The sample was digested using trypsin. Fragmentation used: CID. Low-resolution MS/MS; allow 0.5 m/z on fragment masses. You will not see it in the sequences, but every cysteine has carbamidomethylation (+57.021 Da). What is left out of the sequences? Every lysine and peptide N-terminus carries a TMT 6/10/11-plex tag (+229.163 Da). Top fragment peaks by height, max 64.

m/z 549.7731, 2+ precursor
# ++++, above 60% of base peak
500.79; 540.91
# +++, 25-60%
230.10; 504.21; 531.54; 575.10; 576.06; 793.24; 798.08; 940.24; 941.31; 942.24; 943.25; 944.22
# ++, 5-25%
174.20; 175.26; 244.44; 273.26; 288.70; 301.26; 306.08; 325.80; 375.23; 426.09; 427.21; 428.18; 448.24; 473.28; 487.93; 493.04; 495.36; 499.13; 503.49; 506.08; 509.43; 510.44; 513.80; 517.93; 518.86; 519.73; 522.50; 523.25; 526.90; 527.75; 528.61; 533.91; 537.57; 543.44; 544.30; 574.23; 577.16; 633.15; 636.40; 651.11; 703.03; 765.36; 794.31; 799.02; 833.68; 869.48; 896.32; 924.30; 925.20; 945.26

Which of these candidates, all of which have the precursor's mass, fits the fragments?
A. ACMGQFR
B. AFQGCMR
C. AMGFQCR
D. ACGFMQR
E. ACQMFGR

Option B, AFQGCMR. The counts of b and y ions that match are 4 for A, 12 for B, 6 for C, 5 for D and 5 for E.

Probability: 0.95
Peak labels:
306.08	y2
651.11	y5
798.08	y6
301.26	b1
448.24	b2
576.06	b3
633.15	b4
793.24	b5
924.30	b6
506.08	y4-NH3
273.26	a1
540.91	p-H2O^2
577.16	b3 iso1
794.31	b5 iso1
799.02	y6 iso1
925.20	b6 iso1